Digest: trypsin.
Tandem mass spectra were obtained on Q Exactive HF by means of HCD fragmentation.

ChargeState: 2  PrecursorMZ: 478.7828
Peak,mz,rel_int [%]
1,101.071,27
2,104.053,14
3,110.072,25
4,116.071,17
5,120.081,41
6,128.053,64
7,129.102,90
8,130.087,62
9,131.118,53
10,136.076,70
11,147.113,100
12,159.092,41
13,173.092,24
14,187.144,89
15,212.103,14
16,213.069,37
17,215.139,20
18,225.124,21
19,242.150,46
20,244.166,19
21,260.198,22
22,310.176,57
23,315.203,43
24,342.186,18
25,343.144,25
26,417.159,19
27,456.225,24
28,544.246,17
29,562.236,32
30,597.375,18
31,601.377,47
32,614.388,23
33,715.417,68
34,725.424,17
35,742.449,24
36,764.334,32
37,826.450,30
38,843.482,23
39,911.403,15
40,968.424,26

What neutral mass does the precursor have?
That works out to 955.551 Da: (m/z − 1.00728) × 2.

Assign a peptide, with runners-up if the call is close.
{"IQNPMILK": "99%"}

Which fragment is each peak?
101.071 Imm-Q, 104.053 Imm-M, 129.102 y1-H2O, 130.087 y1-NH3, 147.113 y1, 225.124 b2-NH3, 242.150 b2, 260.198 y2, 342.186 PMI internal, 343.144 NPM internal, 601.377 y5, 715.417 y6, 826.450 y7-NH3, 843.482 y7

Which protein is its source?
Neurobeachin (Nbea, Q9EPN1), residues 829 to 836.

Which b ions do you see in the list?
b2.